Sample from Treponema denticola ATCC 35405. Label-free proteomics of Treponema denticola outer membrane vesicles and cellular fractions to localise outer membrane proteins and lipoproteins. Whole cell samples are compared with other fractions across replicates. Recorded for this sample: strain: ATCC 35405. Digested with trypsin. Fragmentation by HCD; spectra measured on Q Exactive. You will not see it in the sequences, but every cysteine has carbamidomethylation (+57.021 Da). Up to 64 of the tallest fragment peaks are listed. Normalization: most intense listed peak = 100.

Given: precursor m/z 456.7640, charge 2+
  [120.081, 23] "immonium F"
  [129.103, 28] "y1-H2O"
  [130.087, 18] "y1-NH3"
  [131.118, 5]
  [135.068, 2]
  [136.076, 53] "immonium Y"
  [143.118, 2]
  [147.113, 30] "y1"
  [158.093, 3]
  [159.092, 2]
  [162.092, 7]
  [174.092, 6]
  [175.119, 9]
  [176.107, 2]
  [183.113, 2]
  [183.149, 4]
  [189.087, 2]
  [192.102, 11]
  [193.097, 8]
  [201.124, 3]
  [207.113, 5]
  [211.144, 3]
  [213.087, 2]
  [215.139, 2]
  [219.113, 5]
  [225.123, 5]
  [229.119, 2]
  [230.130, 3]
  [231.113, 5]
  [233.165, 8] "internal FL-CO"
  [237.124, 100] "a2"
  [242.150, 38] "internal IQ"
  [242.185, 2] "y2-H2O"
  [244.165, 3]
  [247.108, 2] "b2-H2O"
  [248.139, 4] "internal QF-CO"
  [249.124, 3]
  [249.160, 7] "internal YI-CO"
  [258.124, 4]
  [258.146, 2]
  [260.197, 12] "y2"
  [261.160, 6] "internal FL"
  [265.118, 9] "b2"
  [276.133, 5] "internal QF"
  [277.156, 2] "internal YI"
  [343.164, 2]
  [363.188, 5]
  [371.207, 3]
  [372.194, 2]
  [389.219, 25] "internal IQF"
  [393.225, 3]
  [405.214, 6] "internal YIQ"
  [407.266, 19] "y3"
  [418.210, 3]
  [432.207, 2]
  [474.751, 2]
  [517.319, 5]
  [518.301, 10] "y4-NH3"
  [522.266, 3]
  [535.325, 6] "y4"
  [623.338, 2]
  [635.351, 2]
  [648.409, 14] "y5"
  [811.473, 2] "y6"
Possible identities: {"TYIQFLK": "99%"}
Chemical formula: C45H69N9O11
Bond coverage: 6 of 6
Source protein: Uncharacterized protein (TDE_0556, Q73Q87)
Position in protein: 117-123
Residues the ladder does not order: none